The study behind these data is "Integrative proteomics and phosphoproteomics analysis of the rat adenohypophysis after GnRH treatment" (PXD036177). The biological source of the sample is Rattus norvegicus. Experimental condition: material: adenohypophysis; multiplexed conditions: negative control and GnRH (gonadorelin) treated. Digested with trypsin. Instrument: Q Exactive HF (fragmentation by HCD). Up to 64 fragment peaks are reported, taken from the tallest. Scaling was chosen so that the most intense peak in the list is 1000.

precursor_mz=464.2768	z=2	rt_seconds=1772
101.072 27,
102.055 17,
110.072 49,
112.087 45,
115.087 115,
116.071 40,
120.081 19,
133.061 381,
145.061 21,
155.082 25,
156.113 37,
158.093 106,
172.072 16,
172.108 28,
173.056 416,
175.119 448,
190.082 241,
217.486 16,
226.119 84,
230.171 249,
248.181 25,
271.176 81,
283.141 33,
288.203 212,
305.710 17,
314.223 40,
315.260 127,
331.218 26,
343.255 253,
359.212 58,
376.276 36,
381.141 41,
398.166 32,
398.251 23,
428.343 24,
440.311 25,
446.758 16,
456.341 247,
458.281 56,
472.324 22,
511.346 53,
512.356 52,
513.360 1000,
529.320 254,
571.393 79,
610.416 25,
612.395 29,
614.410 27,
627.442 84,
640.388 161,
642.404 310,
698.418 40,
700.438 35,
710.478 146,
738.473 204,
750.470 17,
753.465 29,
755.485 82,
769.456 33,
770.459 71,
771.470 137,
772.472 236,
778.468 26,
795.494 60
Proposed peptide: (tmt)-ILGPQGN (almost certain)
Precursor error: +0.2 ppm | Explained intensity: 52% | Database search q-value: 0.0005 | Protein: KH domain-containing, RNA-binding, signal transduction-associated protein 1 (Khdrbs1, Q91V33) | Stretches of unproven order: none
Assignments: 101.07 (imm. Q), 133.06 (y_1+), 155.08 (internal GP), 172.07 (y_2-H2O+), 173.06 (y_2-NH3+), 190.08 (y_2+), 226.12 (internal PQ), 230.17 (whole tag), 283.14 (internal GPQ), 315.26 (a_1+), 343.26 (b_1+), 398.17 (y_4-NH3+), 428.34 (a_2+), 456.34 (b_2+), 513.36 (b_3+), 610.42 (b_4+), 710.48 (a_5+), 738.47 (b_5+), 778.47 (b_6-NH3+), 795.49 (b_6+)